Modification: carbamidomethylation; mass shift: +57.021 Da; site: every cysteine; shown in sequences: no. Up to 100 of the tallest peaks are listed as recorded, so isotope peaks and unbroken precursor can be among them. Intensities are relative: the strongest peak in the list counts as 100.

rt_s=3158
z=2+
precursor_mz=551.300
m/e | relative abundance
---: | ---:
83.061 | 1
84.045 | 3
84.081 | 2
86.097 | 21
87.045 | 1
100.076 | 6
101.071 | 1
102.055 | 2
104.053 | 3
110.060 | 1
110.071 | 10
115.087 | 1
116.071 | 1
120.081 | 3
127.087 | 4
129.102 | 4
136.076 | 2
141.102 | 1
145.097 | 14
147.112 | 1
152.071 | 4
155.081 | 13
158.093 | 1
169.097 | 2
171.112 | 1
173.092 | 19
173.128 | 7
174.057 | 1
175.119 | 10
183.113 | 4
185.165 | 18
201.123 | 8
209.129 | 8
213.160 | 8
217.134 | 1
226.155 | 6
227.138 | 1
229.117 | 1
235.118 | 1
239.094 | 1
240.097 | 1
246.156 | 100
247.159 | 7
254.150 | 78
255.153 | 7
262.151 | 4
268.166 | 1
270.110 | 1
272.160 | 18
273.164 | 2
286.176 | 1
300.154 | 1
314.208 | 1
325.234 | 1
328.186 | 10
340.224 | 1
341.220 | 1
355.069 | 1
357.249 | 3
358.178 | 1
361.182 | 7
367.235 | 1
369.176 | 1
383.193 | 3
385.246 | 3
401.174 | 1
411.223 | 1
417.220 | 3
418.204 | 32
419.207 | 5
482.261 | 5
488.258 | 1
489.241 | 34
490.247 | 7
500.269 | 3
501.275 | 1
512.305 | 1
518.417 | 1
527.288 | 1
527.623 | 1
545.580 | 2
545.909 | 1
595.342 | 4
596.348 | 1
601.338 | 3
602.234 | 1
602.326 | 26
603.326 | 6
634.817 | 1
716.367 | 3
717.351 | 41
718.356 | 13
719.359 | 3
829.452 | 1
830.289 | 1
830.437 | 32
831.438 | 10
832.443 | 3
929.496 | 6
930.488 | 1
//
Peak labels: [(86.097, "imm(L/I)"), (145.097, "a2"), (155.081, "b2-H2O"), (158.093, "y1-NH3"), (173.092, "b2"), (173.128, "internal TV-CO"), (175.119, "y1"), (183.113, "internal TV-H2O"), (185.165, "internal VL-CO"), (201.123, "internal TV"), (213.160, "internal VL"), (229.117, "internal LD"), (246.156, "y2"), (247.159, "y2 13C"), (254.150, "b3-H2O"), (255.153, "b3-H2O 13C"), (272.160, "b3"), (273.164, "b3 13C"), (300.154, "internal DLA"), (314.208, "internal TVL"), (328.186, "internal VLD"), (357.249, "a4"), (361.182, "y3"), (367.235, "b4-H2O"), (385.246, "b4"), (401.174, "y4-NH3"), (418.204, "y4"), (419.207, "y4 13C"), (482.261, "b5-H2O"), (489.241, "y5"), (490.247, "y5 13C"), (500.269, "b5"), (501.275, "b5 13C"), (595.342, "b6-H2O"), (596.348, "b6-H2O 13C"), (602.326, "y6"), (603.326, "y6 13C"), (717.351, "y7"), (718.356, "y7 13C"), (719.359, "y7 13C2"), (830.437, "y8"), (831.438, "y8 13C"), (832.443, "y8 13C2"), (929.496, "y9")]
First choice: ATVLDLAGN(deam)AR - very high, 99%
Modifications: deamidation on N9
Chemical formula: C46H80N14O17
Theoretical neutral mass: 1100.5826 Da
Matched intensity: 84%
Cleavages seen: 9 of 10
Neutral mass: 1100.585 Da

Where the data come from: The sample material stems from Homo sapiens. Proteins were cut into peptides with trypsin. Peptides were fragmented with HCD.